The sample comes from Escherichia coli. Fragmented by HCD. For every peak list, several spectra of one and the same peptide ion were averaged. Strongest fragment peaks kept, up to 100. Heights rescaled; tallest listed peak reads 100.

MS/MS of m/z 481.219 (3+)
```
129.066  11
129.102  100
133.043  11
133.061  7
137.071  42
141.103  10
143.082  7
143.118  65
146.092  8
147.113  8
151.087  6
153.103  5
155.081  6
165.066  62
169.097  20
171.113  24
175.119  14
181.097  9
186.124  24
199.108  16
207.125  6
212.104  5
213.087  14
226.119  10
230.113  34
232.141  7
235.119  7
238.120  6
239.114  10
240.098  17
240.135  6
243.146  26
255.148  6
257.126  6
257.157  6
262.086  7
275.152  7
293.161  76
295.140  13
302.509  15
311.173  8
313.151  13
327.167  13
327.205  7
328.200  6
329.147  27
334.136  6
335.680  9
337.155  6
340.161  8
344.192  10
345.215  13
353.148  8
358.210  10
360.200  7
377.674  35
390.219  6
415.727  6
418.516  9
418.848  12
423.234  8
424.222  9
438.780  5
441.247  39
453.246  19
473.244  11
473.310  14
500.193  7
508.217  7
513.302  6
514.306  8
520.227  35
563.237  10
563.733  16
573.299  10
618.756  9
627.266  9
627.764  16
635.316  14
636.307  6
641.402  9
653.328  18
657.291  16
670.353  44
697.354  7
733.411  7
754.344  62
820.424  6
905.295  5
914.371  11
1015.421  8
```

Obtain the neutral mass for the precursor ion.
By the relation M = (m/z − 1.00728) × 3, M is 1440.635 Da.

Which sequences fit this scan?
1) AVQQTC[Carbamidomethyl]PHC[Carbamidomethyl]QGR	almost certain

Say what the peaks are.
a2 143.118; y6 754.344; y6(2+) 377.674; y4 520.227; y5(2+) 329.147; b2 171.113; y10-17(2+) 627.764; y9-17(2+) 563.733; y5 657.291; y1 175.119; immonium C(cam) 133.043; y7 914.371; y9-18(2+) 563.237; y10-18(2+) 627.266; y8 1015.421; y2 232.141; y3 360.200; y8(2+) 508.217; b2-18 153.103